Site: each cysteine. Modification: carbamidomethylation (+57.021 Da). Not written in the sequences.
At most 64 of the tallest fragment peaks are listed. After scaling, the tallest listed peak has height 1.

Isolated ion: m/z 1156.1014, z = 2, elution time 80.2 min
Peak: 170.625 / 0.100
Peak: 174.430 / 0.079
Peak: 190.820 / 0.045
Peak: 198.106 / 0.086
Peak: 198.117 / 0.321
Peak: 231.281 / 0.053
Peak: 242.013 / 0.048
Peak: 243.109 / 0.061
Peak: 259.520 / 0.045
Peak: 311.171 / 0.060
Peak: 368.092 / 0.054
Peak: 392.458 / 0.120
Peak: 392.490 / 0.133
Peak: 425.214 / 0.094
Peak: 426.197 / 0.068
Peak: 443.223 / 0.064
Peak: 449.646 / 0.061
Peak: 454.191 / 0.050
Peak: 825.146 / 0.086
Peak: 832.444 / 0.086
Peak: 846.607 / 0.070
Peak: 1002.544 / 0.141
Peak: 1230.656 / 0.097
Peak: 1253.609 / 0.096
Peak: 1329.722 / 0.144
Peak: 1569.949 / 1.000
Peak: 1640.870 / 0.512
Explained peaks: 1640.870 [y15], 1329.722 [y12], 1002.544 [y9], 1230.656 [y11], 425.214 [b5-H2O], 832.444 [y7], 426.197 [b5-NH3], 443.223 [b5], 243.109 [int GNA]
Best candidate: SLGNAIDPVDVIN[Deamidated]GISLEDLQK, probability 90%
PTMs: deamidation on N13
Elemental formula: C100H167N25O37
Monoisotopic mass: 2310.1955 Da
Bonds covered: 6 of 21
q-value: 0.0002
From protein: Valine--tRNA ligase (A0A3Q0KJL0)
Residues: 643-664
Residues the ladder does not order: S1-A5, I6-D7, P8-D10, I12-N13, G14-I15, S16-K22

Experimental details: The sample comes from Schistosoma mansoni. The sample: material: esophageal fragment; time: adult, 45 days after mouse infection. Peptides were produced with trypsin as the protease.